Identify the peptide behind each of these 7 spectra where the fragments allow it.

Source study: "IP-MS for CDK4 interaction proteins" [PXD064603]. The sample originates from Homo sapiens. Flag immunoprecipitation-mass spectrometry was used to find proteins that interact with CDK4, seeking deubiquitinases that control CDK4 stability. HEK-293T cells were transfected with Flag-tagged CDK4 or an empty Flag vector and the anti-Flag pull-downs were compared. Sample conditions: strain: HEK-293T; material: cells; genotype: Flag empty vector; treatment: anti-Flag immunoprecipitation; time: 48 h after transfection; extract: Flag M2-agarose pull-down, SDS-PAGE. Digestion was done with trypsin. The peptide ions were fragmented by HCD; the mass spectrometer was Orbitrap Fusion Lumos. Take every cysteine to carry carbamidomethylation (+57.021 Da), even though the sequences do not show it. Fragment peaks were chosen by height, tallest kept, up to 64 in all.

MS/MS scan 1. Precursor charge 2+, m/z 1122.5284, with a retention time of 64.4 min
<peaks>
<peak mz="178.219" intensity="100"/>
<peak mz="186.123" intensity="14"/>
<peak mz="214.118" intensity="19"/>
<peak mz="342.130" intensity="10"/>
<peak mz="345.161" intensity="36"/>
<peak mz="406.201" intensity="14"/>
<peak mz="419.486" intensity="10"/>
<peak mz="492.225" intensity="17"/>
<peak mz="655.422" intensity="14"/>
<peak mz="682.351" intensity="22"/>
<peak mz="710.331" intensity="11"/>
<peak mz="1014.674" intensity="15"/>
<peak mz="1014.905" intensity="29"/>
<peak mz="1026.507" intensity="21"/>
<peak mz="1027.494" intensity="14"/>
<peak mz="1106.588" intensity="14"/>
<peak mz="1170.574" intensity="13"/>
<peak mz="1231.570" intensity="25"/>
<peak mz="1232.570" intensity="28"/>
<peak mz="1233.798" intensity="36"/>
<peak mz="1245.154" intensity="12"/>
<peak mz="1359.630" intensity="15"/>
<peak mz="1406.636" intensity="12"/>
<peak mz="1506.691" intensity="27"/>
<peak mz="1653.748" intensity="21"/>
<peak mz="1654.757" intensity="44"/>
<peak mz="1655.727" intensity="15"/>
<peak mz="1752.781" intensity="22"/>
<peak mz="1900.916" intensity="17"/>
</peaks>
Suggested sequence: NVMFVFFQGETFDYIGSSR, 99%
PTMs: none
Chemical formula: C104H146N24O30S
Mass error: +2.9 ppm
Source protein: Nicastrin (NCSTN, Q92542)
Annotation:
- 186.123: a2
- 214.118: b2
- 345.161: b3
- 406.201: y4
- 492.225: b4
- 682.351: y6
- 1027.494: y9-H2O
- 1231.570: y11
- 1232.570: y11 iso1
- 1359.630: y12
- 1506.691: y13
- 1653.748: y14

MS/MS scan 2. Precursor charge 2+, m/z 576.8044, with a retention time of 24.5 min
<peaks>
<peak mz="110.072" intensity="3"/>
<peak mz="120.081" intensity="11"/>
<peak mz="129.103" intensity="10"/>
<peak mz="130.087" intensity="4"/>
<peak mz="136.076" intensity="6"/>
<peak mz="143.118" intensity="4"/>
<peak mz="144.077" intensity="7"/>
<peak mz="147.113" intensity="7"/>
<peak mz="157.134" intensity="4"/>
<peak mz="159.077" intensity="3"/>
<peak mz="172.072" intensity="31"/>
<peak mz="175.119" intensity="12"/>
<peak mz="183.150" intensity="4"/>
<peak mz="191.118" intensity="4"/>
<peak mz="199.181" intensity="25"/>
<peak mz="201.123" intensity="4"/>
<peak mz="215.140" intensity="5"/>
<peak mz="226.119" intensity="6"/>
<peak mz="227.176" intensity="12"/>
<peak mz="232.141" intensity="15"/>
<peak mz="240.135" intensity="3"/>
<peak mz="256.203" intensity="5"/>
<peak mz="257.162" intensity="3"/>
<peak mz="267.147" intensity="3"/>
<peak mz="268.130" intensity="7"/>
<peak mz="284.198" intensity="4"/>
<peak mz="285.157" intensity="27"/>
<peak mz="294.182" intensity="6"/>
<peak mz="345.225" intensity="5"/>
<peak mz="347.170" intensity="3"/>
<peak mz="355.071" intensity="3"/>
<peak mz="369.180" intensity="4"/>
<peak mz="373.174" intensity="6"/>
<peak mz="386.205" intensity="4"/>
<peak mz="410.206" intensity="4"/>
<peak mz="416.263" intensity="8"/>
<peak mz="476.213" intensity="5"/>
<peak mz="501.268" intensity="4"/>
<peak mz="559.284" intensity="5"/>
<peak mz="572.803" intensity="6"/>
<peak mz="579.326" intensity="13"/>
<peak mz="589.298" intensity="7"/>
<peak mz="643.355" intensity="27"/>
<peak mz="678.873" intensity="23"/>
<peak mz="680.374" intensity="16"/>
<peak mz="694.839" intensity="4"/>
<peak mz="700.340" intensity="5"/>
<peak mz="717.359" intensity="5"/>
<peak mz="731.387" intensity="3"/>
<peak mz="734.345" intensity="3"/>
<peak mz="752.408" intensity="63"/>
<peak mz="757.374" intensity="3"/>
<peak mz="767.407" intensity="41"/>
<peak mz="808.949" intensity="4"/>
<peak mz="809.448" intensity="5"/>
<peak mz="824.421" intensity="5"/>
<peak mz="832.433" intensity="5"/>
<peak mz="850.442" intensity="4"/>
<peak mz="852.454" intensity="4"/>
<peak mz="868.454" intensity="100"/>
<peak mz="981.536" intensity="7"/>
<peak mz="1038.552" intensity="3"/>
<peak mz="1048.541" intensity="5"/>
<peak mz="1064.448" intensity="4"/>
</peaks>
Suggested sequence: NGLTSTYAGIR, 99%
PTMs: none
Chemical formula: C49H81N15O17
Mass error: +0.7 ppm
Source protein: Roundabout homolog 1 (ROBO1, Q9Y6N7)
Annotation:
- 136.076: imm. Y
- 144.077: a2
- 172.072: b2
- 175.119: y1
- 215.140: LT internal
- 257.162: a3
- 267.147: b3-H2O
- 268.130: b3-NH3
- 285.157: b3
- 345.225: y3
- 369.180: b4-NH3
- 386.205: b4
- 416.263: y4
- 579.326: y5
- 680.374: y6
- 767.407: y7
- 850.442: y8-H2O
- 868.454: y8
- 981.536: y9
- 1038.552: y10

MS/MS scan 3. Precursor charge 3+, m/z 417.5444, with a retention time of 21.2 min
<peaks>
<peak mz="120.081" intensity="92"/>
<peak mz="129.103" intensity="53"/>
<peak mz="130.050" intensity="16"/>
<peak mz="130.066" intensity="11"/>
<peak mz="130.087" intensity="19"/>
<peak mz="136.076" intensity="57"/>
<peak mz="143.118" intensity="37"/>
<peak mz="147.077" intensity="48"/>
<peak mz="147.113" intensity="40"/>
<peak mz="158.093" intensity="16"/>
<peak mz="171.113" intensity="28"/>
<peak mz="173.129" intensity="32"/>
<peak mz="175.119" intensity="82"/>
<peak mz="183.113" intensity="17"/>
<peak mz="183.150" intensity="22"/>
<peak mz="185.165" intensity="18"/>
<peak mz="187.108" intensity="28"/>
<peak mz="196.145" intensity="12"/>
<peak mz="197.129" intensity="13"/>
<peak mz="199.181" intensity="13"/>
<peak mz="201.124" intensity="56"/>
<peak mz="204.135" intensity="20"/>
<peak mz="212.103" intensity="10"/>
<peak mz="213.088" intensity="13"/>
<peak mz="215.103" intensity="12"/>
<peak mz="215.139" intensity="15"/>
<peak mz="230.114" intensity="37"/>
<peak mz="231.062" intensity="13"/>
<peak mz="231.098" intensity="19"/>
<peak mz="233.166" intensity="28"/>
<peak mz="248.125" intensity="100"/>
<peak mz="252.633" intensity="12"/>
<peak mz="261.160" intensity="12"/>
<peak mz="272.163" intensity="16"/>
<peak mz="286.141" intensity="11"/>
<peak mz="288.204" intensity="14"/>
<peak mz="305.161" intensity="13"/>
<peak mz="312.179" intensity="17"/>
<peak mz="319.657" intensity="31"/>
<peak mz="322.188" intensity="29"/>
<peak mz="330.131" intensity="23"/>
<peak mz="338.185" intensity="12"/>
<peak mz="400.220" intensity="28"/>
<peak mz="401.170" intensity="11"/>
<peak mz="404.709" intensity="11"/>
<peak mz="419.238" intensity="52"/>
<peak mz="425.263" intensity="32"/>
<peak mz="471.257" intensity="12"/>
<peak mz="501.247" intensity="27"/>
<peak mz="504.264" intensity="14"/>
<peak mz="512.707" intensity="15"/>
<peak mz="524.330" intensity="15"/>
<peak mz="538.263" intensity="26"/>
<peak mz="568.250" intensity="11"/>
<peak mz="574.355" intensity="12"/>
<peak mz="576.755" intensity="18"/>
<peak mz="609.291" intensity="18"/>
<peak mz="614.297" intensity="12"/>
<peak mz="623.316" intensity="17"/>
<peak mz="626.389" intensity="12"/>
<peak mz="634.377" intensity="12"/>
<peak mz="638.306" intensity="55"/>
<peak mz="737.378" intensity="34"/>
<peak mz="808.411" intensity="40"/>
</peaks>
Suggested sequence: LDDVAVHYYR, 99%
PTMs: none
Chemical formula: C57H83N15O17
Mass error: +1.8 ppm
Source protein: FERM domain-containing protein 6 (FRMD6, Q96NE9)
Annotation:
- 136.076: imm. Y
- 158.093: y1-NH3
- 175.119: y1
- 201.124: a2
- 286.141: DVA internal
- 319.657: y4^2
- 330.131: DDV internal
- 338.185: y2
- 401.170: DDVA internal
- 404.709: y6^2
- 501.247: y3
- 638.306: y4
- 737.378: y5
- 808.411: y6

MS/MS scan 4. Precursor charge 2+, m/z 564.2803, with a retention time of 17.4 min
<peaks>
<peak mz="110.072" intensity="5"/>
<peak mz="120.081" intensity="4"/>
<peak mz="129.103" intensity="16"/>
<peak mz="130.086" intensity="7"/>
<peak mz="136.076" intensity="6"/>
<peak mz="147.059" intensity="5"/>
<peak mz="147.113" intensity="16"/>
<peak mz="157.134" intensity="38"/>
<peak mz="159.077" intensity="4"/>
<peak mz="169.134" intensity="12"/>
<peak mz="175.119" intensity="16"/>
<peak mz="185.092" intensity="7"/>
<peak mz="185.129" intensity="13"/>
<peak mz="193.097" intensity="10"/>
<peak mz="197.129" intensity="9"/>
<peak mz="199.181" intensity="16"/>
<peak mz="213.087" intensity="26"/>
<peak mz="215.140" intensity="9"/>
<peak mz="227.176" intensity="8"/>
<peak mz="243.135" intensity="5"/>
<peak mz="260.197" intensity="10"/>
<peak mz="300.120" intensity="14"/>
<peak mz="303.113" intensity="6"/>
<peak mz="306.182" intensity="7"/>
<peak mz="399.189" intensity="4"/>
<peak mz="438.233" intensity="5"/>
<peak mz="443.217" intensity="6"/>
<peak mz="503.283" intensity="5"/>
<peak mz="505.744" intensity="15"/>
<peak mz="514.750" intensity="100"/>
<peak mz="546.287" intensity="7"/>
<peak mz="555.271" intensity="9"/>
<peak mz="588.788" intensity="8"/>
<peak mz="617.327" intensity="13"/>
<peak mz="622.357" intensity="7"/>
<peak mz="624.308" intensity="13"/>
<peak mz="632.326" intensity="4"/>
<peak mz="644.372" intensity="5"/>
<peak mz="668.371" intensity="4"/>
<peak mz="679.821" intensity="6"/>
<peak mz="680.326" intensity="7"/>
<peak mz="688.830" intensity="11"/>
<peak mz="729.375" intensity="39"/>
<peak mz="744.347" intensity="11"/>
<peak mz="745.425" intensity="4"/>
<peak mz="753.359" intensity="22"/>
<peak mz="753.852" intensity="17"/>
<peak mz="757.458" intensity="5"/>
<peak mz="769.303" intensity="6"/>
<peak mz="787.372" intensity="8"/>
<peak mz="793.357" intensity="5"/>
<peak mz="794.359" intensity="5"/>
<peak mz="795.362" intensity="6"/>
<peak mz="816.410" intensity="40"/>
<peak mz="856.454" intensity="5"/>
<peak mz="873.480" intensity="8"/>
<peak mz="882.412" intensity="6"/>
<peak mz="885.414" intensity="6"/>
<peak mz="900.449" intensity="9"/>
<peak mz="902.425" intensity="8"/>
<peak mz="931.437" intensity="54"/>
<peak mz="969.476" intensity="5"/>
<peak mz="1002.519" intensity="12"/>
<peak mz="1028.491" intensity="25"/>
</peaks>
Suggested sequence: VPDSPENELK, 99%
PTMs: none
Chemical formula: C48H78N12O19
Mass error: -4.1 ppm
Source protein: InaD-like protein (PATJ, Q8NI35)
Annotation:
- 129.103: y1-H2O
- 130.086: y1-NH3
- 147.113: y1
- 169.134: a2
- 185.092: SP internal
- 197.129: b2
- 213.087: PD internal
- 215.140: EL-CO internal
- 243.135: EL internal
- 260.197: y2
- 300.120: PDS internal
- 399.189: b4
- 503.283: y4
- 505.744: y9-H2O^2
- 514.750: y9^2
- 632.326: y5
- 729.375: y6
- 816.410: y7
- 931.437: y8
- 1028.491: y9

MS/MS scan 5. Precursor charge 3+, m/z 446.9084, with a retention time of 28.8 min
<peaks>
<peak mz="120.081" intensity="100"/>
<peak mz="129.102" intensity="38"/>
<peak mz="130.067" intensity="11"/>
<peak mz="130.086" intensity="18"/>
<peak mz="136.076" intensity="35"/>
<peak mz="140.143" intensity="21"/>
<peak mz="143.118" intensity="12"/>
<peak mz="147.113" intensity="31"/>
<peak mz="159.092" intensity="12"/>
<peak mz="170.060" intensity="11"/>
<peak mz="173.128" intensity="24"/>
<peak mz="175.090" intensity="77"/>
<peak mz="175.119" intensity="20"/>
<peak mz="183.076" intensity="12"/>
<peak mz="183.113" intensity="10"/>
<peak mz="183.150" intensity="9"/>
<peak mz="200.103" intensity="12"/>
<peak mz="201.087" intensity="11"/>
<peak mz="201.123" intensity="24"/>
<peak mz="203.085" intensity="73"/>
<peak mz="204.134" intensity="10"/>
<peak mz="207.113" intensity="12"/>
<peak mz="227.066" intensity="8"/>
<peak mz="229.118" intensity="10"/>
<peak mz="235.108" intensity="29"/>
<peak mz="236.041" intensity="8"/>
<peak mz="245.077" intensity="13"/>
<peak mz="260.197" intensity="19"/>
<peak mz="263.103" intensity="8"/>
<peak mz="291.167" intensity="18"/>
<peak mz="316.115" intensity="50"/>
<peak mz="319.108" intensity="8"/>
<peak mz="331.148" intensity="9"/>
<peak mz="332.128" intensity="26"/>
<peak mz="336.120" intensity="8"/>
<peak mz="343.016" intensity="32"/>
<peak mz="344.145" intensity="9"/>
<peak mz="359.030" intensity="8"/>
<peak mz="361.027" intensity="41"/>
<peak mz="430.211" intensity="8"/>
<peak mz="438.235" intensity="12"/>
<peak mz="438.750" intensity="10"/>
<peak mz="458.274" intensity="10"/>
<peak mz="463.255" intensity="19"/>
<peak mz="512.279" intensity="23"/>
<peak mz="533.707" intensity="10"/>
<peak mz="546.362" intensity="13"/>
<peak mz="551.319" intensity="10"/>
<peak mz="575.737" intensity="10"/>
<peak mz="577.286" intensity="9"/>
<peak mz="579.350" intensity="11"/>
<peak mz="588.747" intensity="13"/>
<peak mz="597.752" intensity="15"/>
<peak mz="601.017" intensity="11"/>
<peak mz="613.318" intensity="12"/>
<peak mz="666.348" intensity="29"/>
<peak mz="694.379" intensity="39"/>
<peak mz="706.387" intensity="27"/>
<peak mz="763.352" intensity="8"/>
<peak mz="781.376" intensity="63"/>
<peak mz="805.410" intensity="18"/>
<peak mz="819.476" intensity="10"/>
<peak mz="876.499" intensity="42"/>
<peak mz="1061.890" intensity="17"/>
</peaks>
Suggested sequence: LSDFGLCTGLKK, 98%
PTMs: only the fixed ones
Chemical formula: C59H99N15O18S
Mass error: +1.5 ppm
Annotation:
- 120.081: imm. F
- 129.102: y1-H2O
- 130.086: y1-NH3
- 147.113: y1
- 173.128: a2
- 183.113: b2-H2O
- 201.123: b2
- 319.108: CTG internal
- 438.750: y8^2
- 512.279: y9^2
- 546.362: y5
- 613.318: y11^2
- 706.387: y6
- 819.476: y7
- 876.499: y8

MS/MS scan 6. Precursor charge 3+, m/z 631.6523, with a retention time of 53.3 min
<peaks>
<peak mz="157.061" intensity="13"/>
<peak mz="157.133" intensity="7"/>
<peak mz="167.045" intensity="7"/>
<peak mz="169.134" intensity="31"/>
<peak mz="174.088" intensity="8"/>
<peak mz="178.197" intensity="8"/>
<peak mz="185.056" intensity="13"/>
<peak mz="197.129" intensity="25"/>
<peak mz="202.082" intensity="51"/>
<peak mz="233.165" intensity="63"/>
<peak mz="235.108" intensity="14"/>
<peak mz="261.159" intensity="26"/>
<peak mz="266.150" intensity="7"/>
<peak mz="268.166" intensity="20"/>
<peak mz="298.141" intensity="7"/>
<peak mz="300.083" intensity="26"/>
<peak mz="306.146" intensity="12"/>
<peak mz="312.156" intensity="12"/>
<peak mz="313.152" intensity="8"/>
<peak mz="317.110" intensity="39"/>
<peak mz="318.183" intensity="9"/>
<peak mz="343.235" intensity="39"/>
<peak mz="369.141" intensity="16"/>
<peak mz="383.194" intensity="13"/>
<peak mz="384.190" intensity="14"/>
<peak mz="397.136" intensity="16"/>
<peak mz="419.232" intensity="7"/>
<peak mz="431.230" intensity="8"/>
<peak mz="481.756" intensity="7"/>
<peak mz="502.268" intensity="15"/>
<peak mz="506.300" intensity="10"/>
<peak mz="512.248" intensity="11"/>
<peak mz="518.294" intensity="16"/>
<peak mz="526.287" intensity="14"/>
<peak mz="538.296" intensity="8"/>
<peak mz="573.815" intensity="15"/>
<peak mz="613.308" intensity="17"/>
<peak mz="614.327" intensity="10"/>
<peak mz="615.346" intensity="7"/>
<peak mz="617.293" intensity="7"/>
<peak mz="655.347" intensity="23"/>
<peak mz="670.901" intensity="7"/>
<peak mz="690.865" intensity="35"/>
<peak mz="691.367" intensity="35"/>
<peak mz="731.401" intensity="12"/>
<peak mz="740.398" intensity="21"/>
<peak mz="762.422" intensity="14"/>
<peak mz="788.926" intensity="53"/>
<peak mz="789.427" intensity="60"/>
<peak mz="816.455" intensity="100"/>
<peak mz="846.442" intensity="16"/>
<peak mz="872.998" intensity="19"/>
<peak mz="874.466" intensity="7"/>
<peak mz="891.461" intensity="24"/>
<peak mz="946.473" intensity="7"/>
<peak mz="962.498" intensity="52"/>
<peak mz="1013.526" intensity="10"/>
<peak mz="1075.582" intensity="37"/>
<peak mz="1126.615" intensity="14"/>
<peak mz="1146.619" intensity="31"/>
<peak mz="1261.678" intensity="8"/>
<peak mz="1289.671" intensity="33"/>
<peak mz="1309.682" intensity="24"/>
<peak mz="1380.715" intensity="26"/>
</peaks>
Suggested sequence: SNDPVAYALAEMLKENK, 99%
PTMs: none
Chemical formula: C82H133N21O28S
Mass error: +0.1 ppm
Source protein: Tropomodulin-1 (TMOD1, P28289)
Annotation:
- 169.134: PV-CO internal
- 174.088: a2
- 185.056: b2-NH3
- 197.129: PV internal
- 202.082: b2
- 235.108: AY internal
- 261.159: y2
- 268.166: PVA internal
- 300.083: b3-NH3
- 306.146: AYA internal
- 312.156: DPV internal
- 317.110: b3
- 383.194: DPVA internal
- 397.136: b4-NH3
- 419.232: AYAL internal
- 431.230: PVAY internal
- 481.756: y8^2
- 502.268: EMLK internal
- 518.294: y4
- 526.287: y14^3
- 538.296: y9^2
- 573.815: y10^2
- 655.347: y11^2
- 690.865: y12^2
- 691.367: y12^2 iso1
- 731.401: y13-H2O^2
- 740.398: y13^2
- 762.422: y6
- 788.926: y14^2
- 789.427: y14^2 iso1
- 846.442: y15^2
- 891.461: y7
- 962.498: y8
- 1075.582: y9
- 1146.619: y10
- 1309.682: y11
- 1380.715: y12

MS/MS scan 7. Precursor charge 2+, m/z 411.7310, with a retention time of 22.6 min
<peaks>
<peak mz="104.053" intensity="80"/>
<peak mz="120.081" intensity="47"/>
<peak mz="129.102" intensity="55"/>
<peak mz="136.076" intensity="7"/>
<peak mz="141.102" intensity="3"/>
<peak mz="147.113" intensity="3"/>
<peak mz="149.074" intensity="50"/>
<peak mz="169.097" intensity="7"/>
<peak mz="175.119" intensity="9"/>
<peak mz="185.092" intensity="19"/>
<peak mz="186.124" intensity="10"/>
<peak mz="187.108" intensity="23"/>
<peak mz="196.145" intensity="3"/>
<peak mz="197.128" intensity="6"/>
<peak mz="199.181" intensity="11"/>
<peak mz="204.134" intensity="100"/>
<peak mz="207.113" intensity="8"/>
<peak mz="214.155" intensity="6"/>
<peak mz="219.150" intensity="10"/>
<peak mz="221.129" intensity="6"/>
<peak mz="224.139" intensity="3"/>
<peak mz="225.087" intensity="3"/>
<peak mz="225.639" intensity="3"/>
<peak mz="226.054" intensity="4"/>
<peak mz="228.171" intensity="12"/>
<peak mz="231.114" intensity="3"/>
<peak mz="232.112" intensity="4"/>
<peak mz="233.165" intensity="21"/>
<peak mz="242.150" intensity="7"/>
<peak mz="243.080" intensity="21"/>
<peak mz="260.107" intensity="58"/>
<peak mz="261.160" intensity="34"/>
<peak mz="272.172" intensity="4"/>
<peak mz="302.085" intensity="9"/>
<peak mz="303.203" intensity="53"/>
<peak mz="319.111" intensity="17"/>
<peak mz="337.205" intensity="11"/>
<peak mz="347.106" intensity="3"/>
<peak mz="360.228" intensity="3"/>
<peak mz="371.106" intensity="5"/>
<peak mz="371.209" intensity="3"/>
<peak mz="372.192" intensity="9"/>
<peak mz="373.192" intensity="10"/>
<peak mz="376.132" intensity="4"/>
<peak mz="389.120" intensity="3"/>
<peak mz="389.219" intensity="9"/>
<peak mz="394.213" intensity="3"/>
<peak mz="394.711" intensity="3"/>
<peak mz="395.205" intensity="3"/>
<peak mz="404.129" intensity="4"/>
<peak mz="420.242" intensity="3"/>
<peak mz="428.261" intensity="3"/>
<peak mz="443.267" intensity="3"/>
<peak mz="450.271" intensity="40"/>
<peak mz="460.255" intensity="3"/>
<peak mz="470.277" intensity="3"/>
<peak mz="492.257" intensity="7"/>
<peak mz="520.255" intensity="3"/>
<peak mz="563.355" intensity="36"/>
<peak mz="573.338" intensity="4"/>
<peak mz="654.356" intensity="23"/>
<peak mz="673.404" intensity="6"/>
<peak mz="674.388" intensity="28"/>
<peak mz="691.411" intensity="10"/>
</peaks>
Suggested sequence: CVIVFGK, 65% / CVIFVGK, 15% / something unlisted, 20%
Annotation, assuming the first:
- 120.081: imm. F
- 129.102: y1-H2O
- 147.113: y1
- 186.124: y2-H2O
- 187.108: y2-NH3
- 204.134: y2
- 225.639: y4^2
- 232.112: a2
- 260.107: b2
- 360.228: IVF internal
- 373.192: b3
- 450.271: y4
- 563.355: y5